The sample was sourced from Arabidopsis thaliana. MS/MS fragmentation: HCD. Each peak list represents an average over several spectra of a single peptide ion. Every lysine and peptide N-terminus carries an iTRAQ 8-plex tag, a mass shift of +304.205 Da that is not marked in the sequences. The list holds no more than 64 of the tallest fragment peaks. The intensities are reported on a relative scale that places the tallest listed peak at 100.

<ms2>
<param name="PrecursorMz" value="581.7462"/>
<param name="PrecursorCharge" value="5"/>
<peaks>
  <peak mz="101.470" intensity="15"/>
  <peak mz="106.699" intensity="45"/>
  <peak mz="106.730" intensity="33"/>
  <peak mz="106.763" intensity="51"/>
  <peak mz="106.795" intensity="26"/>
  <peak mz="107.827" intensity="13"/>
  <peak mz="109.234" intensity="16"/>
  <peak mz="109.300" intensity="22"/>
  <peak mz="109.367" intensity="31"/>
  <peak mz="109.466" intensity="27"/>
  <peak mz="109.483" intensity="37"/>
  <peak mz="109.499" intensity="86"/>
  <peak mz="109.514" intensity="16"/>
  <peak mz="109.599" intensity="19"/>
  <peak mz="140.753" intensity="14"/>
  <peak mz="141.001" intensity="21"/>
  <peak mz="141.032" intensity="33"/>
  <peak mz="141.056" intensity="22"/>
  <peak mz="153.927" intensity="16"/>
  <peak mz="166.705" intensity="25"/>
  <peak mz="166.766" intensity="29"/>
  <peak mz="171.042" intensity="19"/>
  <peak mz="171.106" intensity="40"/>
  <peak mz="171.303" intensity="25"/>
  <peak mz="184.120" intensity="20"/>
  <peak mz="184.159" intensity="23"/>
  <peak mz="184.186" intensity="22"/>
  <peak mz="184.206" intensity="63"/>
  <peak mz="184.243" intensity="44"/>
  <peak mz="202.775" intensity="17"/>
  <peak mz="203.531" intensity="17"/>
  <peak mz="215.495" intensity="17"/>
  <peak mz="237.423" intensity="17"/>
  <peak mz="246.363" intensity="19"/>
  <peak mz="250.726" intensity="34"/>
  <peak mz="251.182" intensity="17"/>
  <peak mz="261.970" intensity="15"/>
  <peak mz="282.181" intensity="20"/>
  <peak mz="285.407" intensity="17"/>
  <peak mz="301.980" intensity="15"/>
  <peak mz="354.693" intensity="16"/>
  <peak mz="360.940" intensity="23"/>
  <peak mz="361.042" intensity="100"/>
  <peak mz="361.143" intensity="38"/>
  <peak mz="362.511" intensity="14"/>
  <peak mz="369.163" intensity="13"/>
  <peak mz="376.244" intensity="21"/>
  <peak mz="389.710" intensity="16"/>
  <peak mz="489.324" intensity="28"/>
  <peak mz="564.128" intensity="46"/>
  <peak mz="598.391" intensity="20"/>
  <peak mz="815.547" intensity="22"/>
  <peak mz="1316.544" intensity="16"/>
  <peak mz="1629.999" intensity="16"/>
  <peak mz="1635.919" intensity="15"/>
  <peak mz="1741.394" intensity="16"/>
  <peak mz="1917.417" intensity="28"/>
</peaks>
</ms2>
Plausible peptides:
- AIVNLISNPVNSTVPIAAEVFK: 0.40
- AIVNIISNPVNSTVPIAAEVFK: 0.20
- other: 0.40
The I/L forms fit the peaks equally well.
Ion assignments under the best match:
489.324: b2
815.547: b5
376.244: b1
598.391: y2